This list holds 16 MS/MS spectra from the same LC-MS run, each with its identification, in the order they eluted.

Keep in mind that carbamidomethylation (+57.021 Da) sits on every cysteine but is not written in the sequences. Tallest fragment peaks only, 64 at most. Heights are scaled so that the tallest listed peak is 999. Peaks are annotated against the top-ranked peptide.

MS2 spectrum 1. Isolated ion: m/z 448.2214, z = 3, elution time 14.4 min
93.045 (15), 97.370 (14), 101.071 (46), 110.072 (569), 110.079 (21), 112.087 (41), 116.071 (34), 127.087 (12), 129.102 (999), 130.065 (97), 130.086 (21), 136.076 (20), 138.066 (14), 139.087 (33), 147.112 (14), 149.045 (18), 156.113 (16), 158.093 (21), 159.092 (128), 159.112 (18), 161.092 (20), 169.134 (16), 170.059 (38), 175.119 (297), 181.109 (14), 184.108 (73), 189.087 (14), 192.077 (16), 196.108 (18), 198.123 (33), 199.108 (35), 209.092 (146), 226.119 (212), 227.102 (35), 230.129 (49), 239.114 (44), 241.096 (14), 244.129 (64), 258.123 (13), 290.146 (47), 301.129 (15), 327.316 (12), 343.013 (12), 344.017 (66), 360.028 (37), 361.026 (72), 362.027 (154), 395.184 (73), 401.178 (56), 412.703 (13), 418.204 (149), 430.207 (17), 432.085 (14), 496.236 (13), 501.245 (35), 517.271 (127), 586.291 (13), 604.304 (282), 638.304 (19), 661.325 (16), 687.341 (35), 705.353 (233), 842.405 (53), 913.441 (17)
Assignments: 175.119 y1, 290.146 y2, 418.204 y3, 517.271 y4, 604.304 y5, 705.353 y6, 842.405 y7, 913.441 y8, 244.129 b2, 430.207 b3, 501.245 b4, 638.304 b5, 158.093 y1-NH3, 401.178 y3-NH3, 586.291 y5-H2O, 687.341 y6-H2O, 412.703 y7-H2O++, 226.119 b2-H2O, 227.102 b2-NH3, 161.092 TS-CO internal, 189.087 TS internal, 230.129 WA-CO internal, 239.114 HT internal, 258.123 WA internal, 395.184 WAH internal, 101.071 immonium Q, 110.072 immonium H, 112.087 immonium R-NH3, 159.092 immonium W
Candidate: DKWAHTSVQDR (near certain)

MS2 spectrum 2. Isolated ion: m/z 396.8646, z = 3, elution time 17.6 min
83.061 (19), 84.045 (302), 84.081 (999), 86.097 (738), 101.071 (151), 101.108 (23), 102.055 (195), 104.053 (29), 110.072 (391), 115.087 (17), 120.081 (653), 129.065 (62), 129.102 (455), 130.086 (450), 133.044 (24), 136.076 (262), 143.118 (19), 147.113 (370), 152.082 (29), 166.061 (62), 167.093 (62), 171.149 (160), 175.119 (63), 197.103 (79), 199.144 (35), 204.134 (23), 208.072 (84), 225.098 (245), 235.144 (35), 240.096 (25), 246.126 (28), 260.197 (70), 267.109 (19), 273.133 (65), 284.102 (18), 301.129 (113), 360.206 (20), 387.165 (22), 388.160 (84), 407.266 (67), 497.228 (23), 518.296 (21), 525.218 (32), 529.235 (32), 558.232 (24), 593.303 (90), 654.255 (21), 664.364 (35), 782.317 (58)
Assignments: 147.113 y1, 260.197 y2, 407.266 y3, 204.134 y3++, 664.364 y5, 225.098 b2, 388.160 b3, 525.218 b4, 654.255 b5, 782.317 b6, 129.102 y1-H2O, 130.086 y1-NH3, 518.296 y4-NH3, 197.103 a2, 267.109 HE internal, 273.133 HY-CO internal, 301.129 HY internal, 558.232 YHEQ internal, 84.045 immonium E-H2O, 84.081 immonium K-NH3, 86.097 immonium L/I, 101.071 immonium Q, 101.108 immonium K, 102.055 immonium E, 110.072 immonium H, 120.081 immonium F, 136.076 immonium Y
Candidate: SHYHEQFLK (near certain)

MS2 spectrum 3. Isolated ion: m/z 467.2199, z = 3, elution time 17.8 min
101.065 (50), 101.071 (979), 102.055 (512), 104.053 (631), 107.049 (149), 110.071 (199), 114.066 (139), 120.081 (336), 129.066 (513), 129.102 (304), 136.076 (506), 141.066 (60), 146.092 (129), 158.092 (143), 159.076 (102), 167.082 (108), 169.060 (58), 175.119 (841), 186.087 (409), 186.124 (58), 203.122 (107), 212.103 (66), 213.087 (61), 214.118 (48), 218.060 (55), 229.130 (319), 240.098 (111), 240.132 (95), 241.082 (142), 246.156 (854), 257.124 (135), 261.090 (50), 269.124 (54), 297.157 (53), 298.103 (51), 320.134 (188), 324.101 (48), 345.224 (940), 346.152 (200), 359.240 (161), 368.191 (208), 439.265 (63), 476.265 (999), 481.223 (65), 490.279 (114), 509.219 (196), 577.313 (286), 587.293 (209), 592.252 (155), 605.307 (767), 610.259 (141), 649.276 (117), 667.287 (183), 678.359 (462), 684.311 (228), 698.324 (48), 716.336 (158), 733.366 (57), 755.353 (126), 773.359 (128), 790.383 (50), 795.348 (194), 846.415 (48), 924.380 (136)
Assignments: 175.119 y1, 246.156 y2, 345.224 y3, 476.265 y4, 605.307 y5, 733.366 y6, 790.383 y7, 186.124 b2, 346.152 b3, 509.219 b4, 610.259 b5, 667.287 b6, 795.348 b7, 924.380 b8, 158.092 y1-NH3, 229.130 y2-NH3, 587.293 y5-H2O, 716.336 y6-NH3, 773.359 y7-NH3, 592.252 b5-H2O, 649.276 b6-H2O, 481.223 a4, 141.066 TG-H2O internal, 159.076 TG internal, 186.087 GQ internal, 218.060 GC internal, 261.090 EM internal, 324.101 CY internal, 101.071 immonium Q, 102.055 immonium E, 104.053 immonium M, 136.076 immonium Y
Candidate: KGCYTGQEMVAR (near certain)
Another precursor seems to contribute: AGQTSMIAR (2+, m/z 467.74): 129.066 b2, 257.124 b3, 359.240 y3, 490.279 y4, 577.313 y5, 678.359 y6

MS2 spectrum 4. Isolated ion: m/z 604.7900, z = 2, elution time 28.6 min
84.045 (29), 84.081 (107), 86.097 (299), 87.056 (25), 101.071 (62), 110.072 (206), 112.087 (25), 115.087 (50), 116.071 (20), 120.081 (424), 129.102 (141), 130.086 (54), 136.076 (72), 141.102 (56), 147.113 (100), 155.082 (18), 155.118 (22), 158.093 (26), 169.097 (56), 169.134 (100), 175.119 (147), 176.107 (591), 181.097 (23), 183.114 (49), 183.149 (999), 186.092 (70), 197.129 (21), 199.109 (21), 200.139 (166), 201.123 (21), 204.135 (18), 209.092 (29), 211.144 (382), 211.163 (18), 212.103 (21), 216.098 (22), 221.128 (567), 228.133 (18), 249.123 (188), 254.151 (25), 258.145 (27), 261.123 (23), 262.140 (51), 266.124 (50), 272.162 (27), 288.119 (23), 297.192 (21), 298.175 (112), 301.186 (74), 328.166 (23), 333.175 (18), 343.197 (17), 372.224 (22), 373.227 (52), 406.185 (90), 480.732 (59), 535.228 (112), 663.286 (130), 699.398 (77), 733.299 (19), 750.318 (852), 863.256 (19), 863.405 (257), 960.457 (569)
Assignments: 175.119 y1, 406.185 y3, 535.228 y4, 663.286 y5, 750.318 y6, 863.405 y7, 960.457 y8, 480.732 y8++, 249.123 b2, 158.093 y1-NH3, 733.299 y6-NH3, 328.166 b3-H2O, 221.128 a2, 181.097 TP-H2O internal, 183.114 LS-H2O internal, 183.149 PL-CO internal, 199.109 TP internal, 201.123 LS internal, 211.144 PL internal, 216.098 SQ internal, 298.175 PLS internal, 84.045 immonium E-H2O, 86.097 immonium L/I, 101.071 immonium Q, 112.087 immonium R-NH3, 120.081 immonium F
Candidate: FTPLSQEACR (near certain)

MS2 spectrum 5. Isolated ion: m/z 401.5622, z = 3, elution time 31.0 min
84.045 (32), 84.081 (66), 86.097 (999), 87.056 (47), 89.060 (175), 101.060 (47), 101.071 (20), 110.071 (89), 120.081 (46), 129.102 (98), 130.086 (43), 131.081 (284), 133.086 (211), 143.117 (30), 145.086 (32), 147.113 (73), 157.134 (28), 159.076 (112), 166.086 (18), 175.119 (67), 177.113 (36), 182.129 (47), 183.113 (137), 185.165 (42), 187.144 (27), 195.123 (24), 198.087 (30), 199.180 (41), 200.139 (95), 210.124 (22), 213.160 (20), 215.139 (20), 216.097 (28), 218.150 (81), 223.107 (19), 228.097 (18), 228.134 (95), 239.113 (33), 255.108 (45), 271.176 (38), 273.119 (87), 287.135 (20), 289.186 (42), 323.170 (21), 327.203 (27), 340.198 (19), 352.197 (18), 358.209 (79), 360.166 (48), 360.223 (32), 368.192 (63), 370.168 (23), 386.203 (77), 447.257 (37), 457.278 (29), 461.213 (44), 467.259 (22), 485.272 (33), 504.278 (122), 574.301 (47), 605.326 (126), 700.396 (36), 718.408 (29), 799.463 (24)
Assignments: 147.113 y1, 218.150 y2, 289.186 y3, 360.223 y4, 447.257 y5, 504.278 y6, 605.326 y7, 718.408 y8, 159.076 b2, 216.097 b3, 273.119 b4, 386.203 b5, 485.272 b6, 129.102 y1-H2O, 130.086 y1-NH3, 200.139 y2-H2O, 271.176 y3-H2O, 700.396 y8-H2O, 799.463 y9-H2O, 198.087 b3-H2O, 255.108 b4-H2O, 368.192 b5-H2O, 467.259 b6-H2O, 131.081 a2, 358.209 a5, 457.278 a6, 185.165 IV-CO internal, 187.144 LT-CO internal, 213.160 IV internal, 215.139 LT internal, 228.134 GGI internal, 287.135 GSAA internal, 327.203 GGIV internal, 84.081 immonium K-NH3, 86.097 immonium L/I
Candidate: SAGGIVLTGSAAAK (near certain)

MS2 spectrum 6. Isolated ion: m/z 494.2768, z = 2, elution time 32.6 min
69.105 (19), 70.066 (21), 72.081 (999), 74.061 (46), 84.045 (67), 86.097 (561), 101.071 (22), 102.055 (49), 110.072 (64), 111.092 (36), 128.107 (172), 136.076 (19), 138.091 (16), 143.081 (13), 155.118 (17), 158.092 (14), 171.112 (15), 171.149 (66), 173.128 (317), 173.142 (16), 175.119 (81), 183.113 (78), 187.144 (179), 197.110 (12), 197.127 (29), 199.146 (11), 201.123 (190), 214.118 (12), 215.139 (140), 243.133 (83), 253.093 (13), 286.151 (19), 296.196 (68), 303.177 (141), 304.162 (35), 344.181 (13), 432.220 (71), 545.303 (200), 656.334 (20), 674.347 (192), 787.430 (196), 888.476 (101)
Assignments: 175.119 y1, 303.177 y2, 432.220 y3, 545.303 y4, 674.347 y5, 787.430 y6, 888.476 y7, 201.123 b2, 158.092 y1-NH3, 286.151 y2-NH3, 656.334 y5-H2O, 183.113 b2-H2O, 296.196 b3-H2O, 173.128 a2, 187.144 TL-CO internal, 197.127 TL-H2O internal, 215.139 TL internal, 243.133 LE internal, 344.181 TLE internal, 72.081 immonium V, 74.061 immonium T, 84.045 immonium E-H2O, 86.097 immonium L/I, 101.071 immonium Q, 102.055 immonium E
Candidate: VTLEIEQR (near certain)

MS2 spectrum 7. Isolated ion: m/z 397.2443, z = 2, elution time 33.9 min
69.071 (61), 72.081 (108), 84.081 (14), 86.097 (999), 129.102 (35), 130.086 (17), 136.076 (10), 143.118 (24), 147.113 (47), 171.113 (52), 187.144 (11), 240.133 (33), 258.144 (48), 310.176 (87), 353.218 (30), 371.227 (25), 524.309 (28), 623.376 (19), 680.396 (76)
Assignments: 147.113 y1, 310.176 y2, 524.309 y4, 623.376 y5, 680.396 y6, 171.113 b2, 371.227 b4, 129.102 y1-H2O, 130.086 y1-NH3, 353.218 b4-H2O, 143.118 a2, 240.133 GVT-H2O internal, 258.144 GVT internal, 72.081 immonium V, 84.081 immonium K-NH3, 86.097 immonium L/I, 136.076 immonium Y
Candidate: IGVTIYK (near certain)

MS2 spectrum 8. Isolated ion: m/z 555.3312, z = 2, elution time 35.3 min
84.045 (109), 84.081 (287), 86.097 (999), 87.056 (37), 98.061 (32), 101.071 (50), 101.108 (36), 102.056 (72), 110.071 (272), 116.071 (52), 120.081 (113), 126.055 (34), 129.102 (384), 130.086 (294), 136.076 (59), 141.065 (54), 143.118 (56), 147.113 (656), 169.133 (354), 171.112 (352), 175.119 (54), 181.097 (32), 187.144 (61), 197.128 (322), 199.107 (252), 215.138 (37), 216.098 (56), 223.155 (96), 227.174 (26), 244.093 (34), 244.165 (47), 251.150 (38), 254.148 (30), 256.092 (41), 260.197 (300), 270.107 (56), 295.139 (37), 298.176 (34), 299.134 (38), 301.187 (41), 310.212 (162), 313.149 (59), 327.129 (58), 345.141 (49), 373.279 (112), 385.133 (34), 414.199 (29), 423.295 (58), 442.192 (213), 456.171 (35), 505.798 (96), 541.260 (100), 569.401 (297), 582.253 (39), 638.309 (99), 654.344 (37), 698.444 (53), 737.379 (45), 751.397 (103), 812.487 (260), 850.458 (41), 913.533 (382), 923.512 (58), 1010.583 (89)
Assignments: 147.113 y1, 260.197 y2, 373.279 y3, 569.401 y5, 698.444 y6, 812.487 y7, 913.533 y8, 1010.583 y9, 505.798 y9++, 197.128 b2, 298.176 b3, 541.260 b5, 638.309 b6, 737.379 b7, 850.458 b8, 129.102 y1-H2O, 130.086 y1-NH3, 169.133 a2, 171.112 PT-CO internal, 181.097 PT-H2O internal, 199.107 PT internal, 216.098 TN internal, 227.174 II internal, 244.093 NE internal, 295.139 PTN-H2O internal, 310.212 PVI internal, 313.149 PTN internal, 327.129 TNE-H2O internal, 345.141 TNE internal, 423.295 PVII internal, 442.192 PTNE internal, 84.045 immonium E-H2O, 84.081 immonium K-NH3, 86.097 immonium L/I, 87.056 immonium N, 101.108 immonium K, 102.056 immonium E
Candidate: VPTNEPVIIK (near certain)

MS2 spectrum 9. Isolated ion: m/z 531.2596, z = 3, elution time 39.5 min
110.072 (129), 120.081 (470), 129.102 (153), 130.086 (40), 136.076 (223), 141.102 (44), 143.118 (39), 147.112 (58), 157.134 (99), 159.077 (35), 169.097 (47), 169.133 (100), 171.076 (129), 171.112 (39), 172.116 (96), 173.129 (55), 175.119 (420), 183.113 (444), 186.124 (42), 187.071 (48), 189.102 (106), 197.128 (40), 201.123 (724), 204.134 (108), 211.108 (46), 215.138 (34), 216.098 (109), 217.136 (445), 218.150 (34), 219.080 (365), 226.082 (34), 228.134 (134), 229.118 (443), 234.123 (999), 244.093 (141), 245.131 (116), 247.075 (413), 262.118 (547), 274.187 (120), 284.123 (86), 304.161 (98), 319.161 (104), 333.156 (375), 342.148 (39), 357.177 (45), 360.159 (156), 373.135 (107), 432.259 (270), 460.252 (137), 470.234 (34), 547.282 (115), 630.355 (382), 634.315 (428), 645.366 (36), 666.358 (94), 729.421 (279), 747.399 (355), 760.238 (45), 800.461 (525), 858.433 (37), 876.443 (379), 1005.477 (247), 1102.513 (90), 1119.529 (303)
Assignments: 175.119 y1, 304.161 y2, 432.259 y3, 547.282 y4, 634.315 y5, 747.399 y6, 876.443 y7, 1005.477 y8, 1119.529 y9, 229.118 b2, 360.159 b3, 858.433 y7-H2O, 211.108 b2-H2O, 342.148 b3-H2O, 201.123 a2, 357.177 LNE internal, 373.135 NEE internal
Candidate: LDMLNEELSDKER (near certain)

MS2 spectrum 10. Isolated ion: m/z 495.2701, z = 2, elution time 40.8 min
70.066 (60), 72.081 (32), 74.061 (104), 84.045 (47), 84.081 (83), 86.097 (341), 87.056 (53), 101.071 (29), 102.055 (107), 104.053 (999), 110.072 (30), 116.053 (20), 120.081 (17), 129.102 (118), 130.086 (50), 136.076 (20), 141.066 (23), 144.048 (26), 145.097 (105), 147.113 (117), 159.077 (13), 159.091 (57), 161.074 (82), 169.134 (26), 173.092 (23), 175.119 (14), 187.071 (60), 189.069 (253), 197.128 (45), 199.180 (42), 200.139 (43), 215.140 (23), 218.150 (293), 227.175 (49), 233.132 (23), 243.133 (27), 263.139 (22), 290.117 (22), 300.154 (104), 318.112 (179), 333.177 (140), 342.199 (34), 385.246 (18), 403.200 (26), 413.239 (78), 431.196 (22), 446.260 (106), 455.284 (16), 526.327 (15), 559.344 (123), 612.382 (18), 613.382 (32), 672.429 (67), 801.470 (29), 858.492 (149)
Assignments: 147.113 y1, 218.150 y2, 333.177 y3, 446.260 y4, 559.344 y5, 672.429 y6, 801.470 y7, 858.492 y8, 189.069 b2, 318.112 b3, 431.196 b4, 129.102 y1-H2O, 130.086 y1-NH3, 200.139 y2-H2O, 161.074 a2, 290.117 a3, 403.200 a4, 159.077 GE-CO internal, 187.071 GE internal, 199.180 II-CO internal, 215.140 EI-CO internal, 227.175 II internal, 243.133 EI internal, 300.154 GEI internal, 342.199 IID internal, 413.239 GEII internal, 455.284 IIID internal, 84.045 immonium E-H2O, 84.081 immonium K-NH3, 86.097 immonium L/I, 102.055 immonium E, 104.053 immonium M
Candidate: MGEIIIDAK (near certain)

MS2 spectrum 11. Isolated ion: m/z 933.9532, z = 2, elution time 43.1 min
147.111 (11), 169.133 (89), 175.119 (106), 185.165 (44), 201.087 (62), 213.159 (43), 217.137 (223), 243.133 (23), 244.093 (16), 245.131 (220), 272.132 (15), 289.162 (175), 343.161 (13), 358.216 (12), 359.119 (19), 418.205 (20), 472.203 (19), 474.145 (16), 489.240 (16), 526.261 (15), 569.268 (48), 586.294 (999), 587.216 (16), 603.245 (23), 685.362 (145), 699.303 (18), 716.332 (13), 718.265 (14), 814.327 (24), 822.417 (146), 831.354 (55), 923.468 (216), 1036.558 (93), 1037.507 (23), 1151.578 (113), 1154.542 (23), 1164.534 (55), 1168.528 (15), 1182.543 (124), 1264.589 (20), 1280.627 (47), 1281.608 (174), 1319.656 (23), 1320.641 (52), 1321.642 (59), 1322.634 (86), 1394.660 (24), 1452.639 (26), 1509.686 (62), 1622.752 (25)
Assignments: 175.119 y1, 289.162 y2, 418.205 y3, 489.240 y4, 586.294 y5, 685.362 y6, 822.417 y7, 923.468 y8, 1036.558 y9, 1151.578 y10, 1280.627 y11, 1394.660 y12, 1509.686 y13, 245.131 b2, 358.216 b3, 716.332 b6, 831.354 b7, 1182.543 b10, 1281.608 b11, 272.132 y2-NH3, 569.268 b5-H2O, 699.303 b6-NH3, 814.327 b7-NH3, 1164.534 b10-H2O, 1264.589 b11-NH3, 217.137 a2, 1154.542 a10, 201.087 AE internal, 244.093 NE internal, 343.161 LDN internal, 359.119 DNE internal, 472.203 LDNE internal, 474.145 DNED internal
Candidate: IMLDNEDITHVPAENR (near certain)

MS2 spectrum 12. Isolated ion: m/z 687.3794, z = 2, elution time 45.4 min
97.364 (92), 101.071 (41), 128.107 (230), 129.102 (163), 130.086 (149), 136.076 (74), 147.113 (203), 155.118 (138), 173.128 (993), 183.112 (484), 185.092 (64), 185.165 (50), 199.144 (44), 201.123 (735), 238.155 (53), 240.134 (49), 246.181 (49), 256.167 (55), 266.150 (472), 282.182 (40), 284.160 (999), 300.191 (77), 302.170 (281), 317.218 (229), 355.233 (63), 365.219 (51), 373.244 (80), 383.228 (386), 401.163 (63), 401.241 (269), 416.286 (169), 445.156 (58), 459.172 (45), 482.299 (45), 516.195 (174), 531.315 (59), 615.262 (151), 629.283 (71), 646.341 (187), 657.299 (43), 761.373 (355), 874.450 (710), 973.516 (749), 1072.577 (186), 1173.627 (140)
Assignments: 147.113 y1, 246.181 y2, 317.218 y3, 416.286 y4, 531.315 y5, 646.341 y6, 761.373 y7, 874.450 y8, 973.516 y9, 1072.577 y10, 1173.627 y11, 201.123 b2, 302.170 b3, 401.241 b4, 129.102 y1-H2O, 130.086 y1-NH3, 300.191 y3-NH3, 183.112 b2-H2O, 284.160 b3-H2O, 383.228 b4-H2O, 482.299 b5-H2O, 173.128 a2, 373.244 a4, 199.144 VV internal, 401.163 DDVA internal, 445.156 DDDV internal, 459.172 IDDD internal
Candidate: VTTVVIDDDVAVK (near certain)

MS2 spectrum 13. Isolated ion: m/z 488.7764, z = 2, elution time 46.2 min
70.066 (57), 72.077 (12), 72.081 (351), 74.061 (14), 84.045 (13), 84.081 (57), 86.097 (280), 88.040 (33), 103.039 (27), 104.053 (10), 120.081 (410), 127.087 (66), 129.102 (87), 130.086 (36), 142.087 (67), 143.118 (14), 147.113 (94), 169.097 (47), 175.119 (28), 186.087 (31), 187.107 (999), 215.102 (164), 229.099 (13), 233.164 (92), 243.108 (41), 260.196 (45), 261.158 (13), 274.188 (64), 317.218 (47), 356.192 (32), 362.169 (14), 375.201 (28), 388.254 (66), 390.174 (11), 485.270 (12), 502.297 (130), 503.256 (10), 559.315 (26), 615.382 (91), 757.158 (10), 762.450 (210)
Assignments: 147.113 y1, 260.196 y2, 317.218 y3, 388.254 y4, 502.297 y5, 615.382 y6, 762.450 y7, 215.102 b2, 362.169 b3, 129.102 y1-H2O, 130.086 y1-NH3, 485.270 y5-NH3, 88.040 a1, 187.107 a2, 186.087 NA internal, 233.164 FI-CO internal, 243.108 NAG internal, 261.158 FI internal, 356.192 INAG internal, 375.201 FIN internal, 72.081 immonium V, 84.081 immonium K-NH3, 86.097 immonium L/I, 120.081 immonium F
Candidate: DVFINAGIK (near certain)

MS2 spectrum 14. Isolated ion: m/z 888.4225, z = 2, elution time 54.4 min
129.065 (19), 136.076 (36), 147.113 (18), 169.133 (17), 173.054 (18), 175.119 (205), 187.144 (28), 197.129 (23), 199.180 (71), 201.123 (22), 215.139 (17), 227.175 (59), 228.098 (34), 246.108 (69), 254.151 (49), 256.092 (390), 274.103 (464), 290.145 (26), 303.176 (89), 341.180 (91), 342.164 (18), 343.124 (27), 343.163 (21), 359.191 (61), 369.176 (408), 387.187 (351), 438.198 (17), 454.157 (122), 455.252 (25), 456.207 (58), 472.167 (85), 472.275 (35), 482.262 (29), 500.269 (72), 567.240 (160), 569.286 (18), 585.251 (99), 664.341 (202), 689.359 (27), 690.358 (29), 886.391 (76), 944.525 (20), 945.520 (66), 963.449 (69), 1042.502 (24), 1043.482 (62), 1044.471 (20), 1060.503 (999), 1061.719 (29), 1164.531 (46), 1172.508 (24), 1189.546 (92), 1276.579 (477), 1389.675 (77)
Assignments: 175.119 y1, 290.145 y2, 664.341 y5, 963.449 y8, 1060.503 y9, 1189.546 y10, 1276.579 y11, 1389.675 y12, 173.054 b2, 274.103 b3, 387.187 b4, 500.269 b5, 1042.502 y9-H2O, 1043.482 y9-NH3, 256.092 b3-H2O, 369.176 b4-H2O, 482.262 b5-H2O, 246.108 a3, 359.191 a4, 472.275 a5, 187.144 TL-CO internal, 197.129 TL-H2O internal, 199.180 LI-CO internal, 201.123 IS internal, 215.139 TL internal, 227.175 LI internal, 343.163 QVD internal
Candidate: DGTLISEPPSDFQVDR (near certain)

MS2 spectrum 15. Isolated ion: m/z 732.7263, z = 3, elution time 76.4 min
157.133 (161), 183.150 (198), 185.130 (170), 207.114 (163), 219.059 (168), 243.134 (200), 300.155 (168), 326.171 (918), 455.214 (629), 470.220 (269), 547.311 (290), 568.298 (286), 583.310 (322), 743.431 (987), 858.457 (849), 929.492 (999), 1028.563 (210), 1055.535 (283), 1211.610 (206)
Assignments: 547.311 y5, 743.431 y7, 858.457 y8, 929.492 y9, 1028.563 y10, 185.130 b2, 300.155 b3, 1055.535 b10, 470.220 b5-H2O, 583.310 b6-H2O, 157.133 a2, 243.134 EL internal, 326.171 PLD internal, 455.214 PLDE internal, 568.298 PLDEL internal
Candidate: IADTSLPLDELVADPVTAVEK (very likely)

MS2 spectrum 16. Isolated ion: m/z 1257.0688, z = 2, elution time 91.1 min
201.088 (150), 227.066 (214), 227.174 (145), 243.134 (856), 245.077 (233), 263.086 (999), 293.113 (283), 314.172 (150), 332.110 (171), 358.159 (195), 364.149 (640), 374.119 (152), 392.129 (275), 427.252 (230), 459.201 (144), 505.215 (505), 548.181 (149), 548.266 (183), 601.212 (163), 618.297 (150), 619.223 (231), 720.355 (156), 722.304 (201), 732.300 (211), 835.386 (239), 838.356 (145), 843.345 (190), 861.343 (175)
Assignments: 263.086 y2, 392.129 y3, 505.215 y4, 618.297 y5, 619.223 b6, 732.300 b7, 861.343 b8, 245.077 y2-H2O, 374.119 y3-H2O, 601.212 b6-H2O, 843.345 b8-H2O, 201.088 EA internal, 227.174 LL internal, 243.134 EL internal, 293.113 YE internal, 314.172 EAL internal, 332.110 SDE internal, 358.159 LED internal, 364.149 AYE internal, 427.252 EALL internal
Candidate: ASDESELESLLDATAYEALLEDE (very likely)

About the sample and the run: Sample organism: Escherichia coli. Sample conditions: run type: fraction series; material: cells; pool: peptides of all growth temperatures (37°C and 42°C); extract: high pH reversed-phase peptide fraction. The peptides come from proteins digested with trypsin. Instrument | Q Exactive.